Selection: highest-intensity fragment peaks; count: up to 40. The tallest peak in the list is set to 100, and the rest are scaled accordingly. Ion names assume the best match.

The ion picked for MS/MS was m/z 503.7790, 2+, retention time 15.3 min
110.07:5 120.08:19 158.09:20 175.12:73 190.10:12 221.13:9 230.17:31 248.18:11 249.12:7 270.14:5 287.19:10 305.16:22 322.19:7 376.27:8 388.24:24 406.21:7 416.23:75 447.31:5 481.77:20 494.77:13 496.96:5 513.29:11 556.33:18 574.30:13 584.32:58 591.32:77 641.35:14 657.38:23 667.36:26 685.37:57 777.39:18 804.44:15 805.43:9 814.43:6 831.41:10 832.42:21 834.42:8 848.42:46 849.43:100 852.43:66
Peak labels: 175.12: y1; 322.19: y2; 591.32: y5; 287.19: b1; 416.23: b2; 513.29: b3; 584.32: b4; 685.37: b5; 158.09: y1-NH3; 305.16: y2-NH3; 406.21: y3-NH3; 574.30: y5-NH3; 667.36: b5-H2O; 814.43: b6-H2O; 388.24: a2; 556.33: a4; 657.38: a5; 494.77: precursor-H2O^2; 221.13: internal TF-CO; 249.12: internal TF; 270.14: internal PAT; 120.08: imm F; 230.17: tag ion
Call: [+229.1629]-GEPATFR
Estimated probability: 0.99
Intensity explained: 62%
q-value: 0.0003

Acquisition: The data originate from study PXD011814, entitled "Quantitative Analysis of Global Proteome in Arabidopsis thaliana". The origin of the sample is Arabidopsis thaliana. Sample details: material: seedling. Enzymatic digestion was performed using trypsin. MS2 spectra: HCD, acquired on Q Exactive.